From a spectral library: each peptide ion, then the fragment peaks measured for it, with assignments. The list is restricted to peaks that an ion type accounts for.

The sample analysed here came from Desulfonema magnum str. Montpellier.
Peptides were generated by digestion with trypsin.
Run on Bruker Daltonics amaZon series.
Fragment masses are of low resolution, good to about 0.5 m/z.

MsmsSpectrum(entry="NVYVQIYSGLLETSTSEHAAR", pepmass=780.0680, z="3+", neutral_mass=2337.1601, msms=[
    (1063.2,100.0,"y19^2"),
    (1862.9,65.7,"y17"),
    (771.7,15.7,"y7"),
    (186.0,13.0,"a2"),
    (377.2,12.8,"b3"),
    (709.4,12.6,"y19^3"),
    (774.2,10.7,"parent-18^3"),
    (213.9,9.8,"b2"),
    (544.8,8.8,"y10^2"),
    (1621.6,7.9,"y15"),
    (476.4,7.9,"b4"),
    (729.8,5.3,"y14^2"),
    (657.9,4.2,"y12^2"),
    (717.5,4.0,"b6"),
    (923.1,3.7,"y17-18^2"),
    (868.0,3.4,"y16^2"),
    (459.2,3.3,"b4-17")
])
ID confidence: near certain

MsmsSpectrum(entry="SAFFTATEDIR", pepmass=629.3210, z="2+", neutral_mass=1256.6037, msms=[
    (620.3,100.0,"parent-18^2"),
    (704.4,41.5,"y6"),
    (550.4,21.9,"y9^2"),
    (805.5,17.5,"y7"),
    (952.4,17.1,"y8 or b9-18"),
    (708.4,15.6,"b7-18"),
    (453.1,13.2,"b4"),
    (532.3,9.0,"y4"),
    (607.2,8.6,"b6-18"),
    (514.3,7.8,"y4-18"),
    (855.6,7.3,"b8"),
    (1083.7,7.3,"b10"),
    (403.2,6.6,"y3"),
    (1099.6,5.3,"y9"),
    (536.3,4.9,"b5-18"),
    (306.0,4.2,"b3"),
    (175.0,3.9,"y1")
])
ID confidence: near certain